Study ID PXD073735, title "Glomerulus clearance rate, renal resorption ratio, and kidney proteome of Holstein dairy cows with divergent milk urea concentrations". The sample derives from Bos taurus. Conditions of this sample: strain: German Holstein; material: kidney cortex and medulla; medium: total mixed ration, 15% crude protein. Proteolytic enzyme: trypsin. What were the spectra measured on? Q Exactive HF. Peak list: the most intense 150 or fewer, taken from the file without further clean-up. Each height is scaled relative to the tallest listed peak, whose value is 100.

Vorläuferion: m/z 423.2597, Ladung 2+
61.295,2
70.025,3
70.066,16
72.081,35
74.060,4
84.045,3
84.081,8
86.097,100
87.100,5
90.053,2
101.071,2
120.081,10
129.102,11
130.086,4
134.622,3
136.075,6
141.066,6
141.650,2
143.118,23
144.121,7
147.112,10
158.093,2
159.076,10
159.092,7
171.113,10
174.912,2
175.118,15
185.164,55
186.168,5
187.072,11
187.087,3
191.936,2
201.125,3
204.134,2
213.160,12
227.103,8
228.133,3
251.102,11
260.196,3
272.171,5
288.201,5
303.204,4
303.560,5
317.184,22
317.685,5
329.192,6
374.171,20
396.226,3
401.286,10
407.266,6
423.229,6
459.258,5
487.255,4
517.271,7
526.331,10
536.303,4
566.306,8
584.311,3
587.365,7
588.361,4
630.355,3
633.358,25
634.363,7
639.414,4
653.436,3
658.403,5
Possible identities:
- VLPEFIK 95%
PTMs: none; Theoretical neutral mass: 844.5058 Da; Precursor mass error: -1.2 ppm; Matched intensity: 61%; Backbone bonds with an ion: 5 of 6; Protein: Raftlin, lipid raft linker 1 (RFTN1, A0AAA9T9U8); Stretches of unproven order: V1-L2
Peak assignments:
P immonium 70.066
V immonium 72.081
E-H2O immonium 84.045
K-NH3 immonium 84.081
L/I immonium 86.097
L/I immonium iso1 87.100
F immonium 120.081
y1-H2O 129.102
y1-NH3 130.086
y1 147.112
a2 185.164
a2 iso1 186.168
b2 213.160
internal PE 227.103
y2 260.196
y5²⁺ 317.184
y5²⁺ iso1 317.685
internal PEF 374.171
y3 407.266
internal LPEF 487.255
y4 536.303
y5 633.358
y5 iso1 634.363